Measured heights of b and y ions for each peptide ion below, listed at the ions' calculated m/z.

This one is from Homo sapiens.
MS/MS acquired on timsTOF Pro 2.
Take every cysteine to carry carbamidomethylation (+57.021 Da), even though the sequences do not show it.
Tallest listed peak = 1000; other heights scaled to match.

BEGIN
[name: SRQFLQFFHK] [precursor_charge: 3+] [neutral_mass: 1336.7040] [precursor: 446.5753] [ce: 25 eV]
{284.172, 771} [y2] {372.199, 979} [b3] {431.240, 667} [y3] {519.267, 667} [b4] {578.309, 792} [y4]
{632.352, 885} [b5] {706.367, 1000} [y5] {760.410, 542} [b6] {907.478, 854} [b7] {1054.547, 719} [b8]
END

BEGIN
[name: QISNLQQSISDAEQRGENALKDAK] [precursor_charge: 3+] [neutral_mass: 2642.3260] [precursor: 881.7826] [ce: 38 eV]
{333.177, 388} [y3] {551.304, 719} [y10++] {556.309, 485} [b5] {615.333, 525} [y11++] {684.367, 306} [b6]
{715.373, 658} [y13++] {812.426, 424} [b7] {816.403, 479} [y15++] {899.458, 250} [b8] {916.461, 546} [y17++]
{980.490, 495} [y18++] {1044.519, 1000} [y19++] {1101.062, 638} [y20++] {1101.601, 454} [y10] {1158.083, 434} [y21++]
{1201.599, 806} [y22++] {1213.599, 194} [b22++] {1214.601, 102} [b11]
END

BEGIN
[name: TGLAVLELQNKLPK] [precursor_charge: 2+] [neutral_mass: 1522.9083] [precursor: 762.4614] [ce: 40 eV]
{244.166, 865} [y2] {272.160, 604} [b3] {343.198, 615} [b4] {357.250, 1000} [y3] {442.266, 698} [b5]
{555.350, 370} [b6] {599.388, 302} [y5] {684.393, 354} [b7] {727.446, 448} [y6] {797.477, 552} [b8]
{840.530, 365} [y7] {969.573, 521} [y8] {1082.657, 505} [y9] {1167.673, 245} [b11] {1181.725, 125} [y10]
{1252.762, 240} [y11] {1280.757, 438} [b12] {1422.868, 469} [y13]
END

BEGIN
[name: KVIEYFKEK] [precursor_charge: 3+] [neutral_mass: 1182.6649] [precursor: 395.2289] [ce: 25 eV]
{276.163, 597} [y4++] {341.255, 69} [b3] {357.695, 1000} [y5++] {404.250, 931} [y3] {551.319, 889} [y4]
{633.361, 833} [b5] {714.382, 451} [y5] {843.425, 361} [y6] {908.524, 465} [b7] {956.509, 500} [y7]
END

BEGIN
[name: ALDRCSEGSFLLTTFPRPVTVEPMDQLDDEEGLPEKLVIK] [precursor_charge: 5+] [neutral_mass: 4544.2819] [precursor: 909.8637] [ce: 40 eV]
{260.197, 459} [y2] {413.773, 630} [y7++] {445.195, 396} [b8++] {472.349, 438} [y4] {488.711, 387} [b9++]
{498.826, 387} [y9++] {562.245, 643} [b10++] {600.444, 421} [y5] {616.287, 192} [b5] {618.788, 558} [b11++]
{627.869, 430} [y11++] {675.330, 647} [b12++] {703.319, 541} [b6] {725.853, 707} [b13++] {742.896, 455} [y13++]
{776.377, 392} [b14++] {799.438, 481} [y14++] {826.540, 562} [y7] {832.362, 459} [b7] {863.467, 570} [y15++]
{889.383, 272} [b8] {920.981, 591} [y16++] {939.624, 38} [y8] {976.415, 596} [b9] {976.488, 196} [b17++]
{986.501, 596} [y17++] {996.645, 208} [y9] {1035.027, 724} [y18++] {1074.549, 281} [b19++] {1099.548, 459} [y19++]
{1123.484, 1000} [b10] {1125.073, 353} [b20++] {1125.688, 328} [y10] {1149.083, 379} [y20++] {1174.607, 426} [b21++]
{1199.607, 523} [y21++] {1236.568, 264} [b11] {1239.128, 600} [b22++] {1254.730, 281} [y11] {1297.667, 417} [y23++]
{1349.652, 162} [b12] {1353.175, 132} [b24++] {1369.757, 204} [y12] {1424.244, 264} [y25++] {1484.784, 251} [y13]
END

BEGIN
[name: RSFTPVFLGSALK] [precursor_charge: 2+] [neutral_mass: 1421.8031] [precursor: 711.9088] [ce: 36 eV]
{260.197, 910} [y2] {331.234, 590} [y3] {418.266, 451} [y4] {475.287, 787} [y5] {492.257, 705} [b4]
{588.372, 238} [y6] {688.378, 959} [b6] {735.440, 754} [y7] {834.508, 869} [y8] {835.446, 918} [b7]
{931.561, 844} [y9] {948.530, 369} [b8] {1005.552, 484} [b9] {1092.584, 1000} [b10] {1163.621, 574} [b11]
{1266.709, 443} [y12] {1276.705, 606} [b12]
END